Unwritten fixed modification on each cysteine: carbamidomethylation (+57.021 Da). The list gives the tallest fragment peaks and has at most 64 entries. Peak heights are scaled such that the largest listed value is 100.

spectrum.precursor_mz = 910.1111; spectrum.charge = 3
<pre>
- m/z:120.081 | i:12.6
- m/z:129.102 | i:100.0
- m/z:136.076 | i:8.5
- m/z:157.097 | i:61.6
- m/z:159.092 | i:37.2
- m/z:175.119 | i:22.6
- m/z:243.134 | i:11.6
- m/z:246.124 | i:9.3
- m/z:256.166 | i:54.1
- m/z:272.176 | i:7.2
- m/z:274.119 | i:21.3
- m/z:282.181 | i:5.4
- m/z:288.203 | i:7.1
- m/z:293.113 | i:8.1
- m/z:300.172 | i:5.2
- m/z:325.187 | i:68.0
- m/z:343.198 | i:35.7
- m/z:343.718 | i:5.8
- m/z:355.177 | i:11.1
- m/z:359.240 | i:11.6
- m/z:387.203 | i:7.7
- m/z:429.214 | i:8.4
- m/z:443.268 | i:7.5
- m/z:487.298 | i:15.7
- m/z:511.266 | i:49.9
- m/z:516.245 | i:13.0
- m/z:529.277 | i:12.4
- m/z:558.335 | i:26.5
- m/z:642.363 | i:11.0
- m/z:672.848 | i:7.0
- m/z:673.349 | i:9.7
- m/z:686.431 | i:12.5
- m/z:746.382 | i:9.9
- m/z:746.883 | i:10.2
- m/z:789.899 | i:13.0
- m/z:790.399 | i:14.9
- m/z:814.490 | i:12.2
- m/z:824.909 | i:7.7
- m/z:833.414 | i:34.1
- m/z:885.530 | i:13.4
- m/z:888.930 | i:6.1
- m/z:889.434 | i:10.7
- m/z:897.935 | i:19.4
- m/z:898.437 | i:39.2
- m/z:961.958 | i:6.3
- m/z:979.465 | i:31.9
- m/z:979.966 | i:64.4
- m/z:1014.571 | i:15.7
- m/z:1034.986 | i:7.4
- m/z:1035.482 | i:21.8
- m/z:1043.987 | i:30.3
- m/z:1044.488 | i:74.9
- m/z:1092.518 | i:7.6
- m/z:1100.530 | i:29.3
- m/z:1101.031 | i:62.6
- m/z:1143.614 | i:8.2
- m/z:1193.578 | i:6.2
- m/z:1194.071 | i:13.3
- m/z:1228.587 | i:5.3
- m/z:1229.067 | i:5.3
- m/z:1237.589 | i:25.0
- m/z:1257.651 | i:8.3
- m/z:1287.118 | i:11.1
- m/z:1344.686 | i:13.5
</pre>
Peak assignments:
175.12 → y1
288.20 → y2
359.24 → y3
487.30 → y4
558.34 → y5
686.43 → y6
343.72 → y6++
814.49 → y7
885.53 → y8
443.27 → y8++
1014.57 → y9
1143.61 → y10
1257.65 → y11
1344.69 → y12
672.85 → y12++
746.38 → y13++
789.90 → y14++
833.41 → y15++
897.94 → y16++
979.47 → y17++
1043.99 → y18++
1100.53 → y19++
1193.58 → y20++
157.10 → b1
256.17 → b2
343.20 → b3
529.28 → b4
642.36 → b5
888.93 → y16-H2O++
1034.99 → y18-H2O++
1035.48 → y18-NH3++
325.19 → b3-H2O
511.27 → b4-H2O
129.10 → a1
243.13 → int LE
246.12 → int SW-CO
272.18 → int WL-CO
274.12 → int SW
293.11 → int EY
300.17 → int WL
387.20 → int SWL
429.21 → int WLE
516.25 → int SWLE
120.08 → imm F
136.08 → imm Y
159.09 → imm W
673.35 → y12++ isotope
746.88 → y13++ isotope
790.40 → y14++ isotope
889.43 → y16-H2O++ isotope
898.44 → y16++ isotope
979.97 → y17++ isotope
1044.49 → y18++ isotope
1101.03 → y19++ isotope
1194.07 → y20++ isotope
Interpretation: (carb)-IVSWLEYESSFSNEEAQKAQALR
Match confidence: 0.99
Also possible: nothing close
PTMs: carbamylation on the N-terminus
Monoisotopic mass: 2727.3140 Da
Precursor error: -0.9 ppm
Cleavages seen: 22 of 22
Protein's organism: Homo sapiens
Neutral mass: 2727.311 Da

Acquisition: In terms of species, the sample is from Homo sapiens. Proteolysis: trypsin. How were the ions fragmented? By HCD.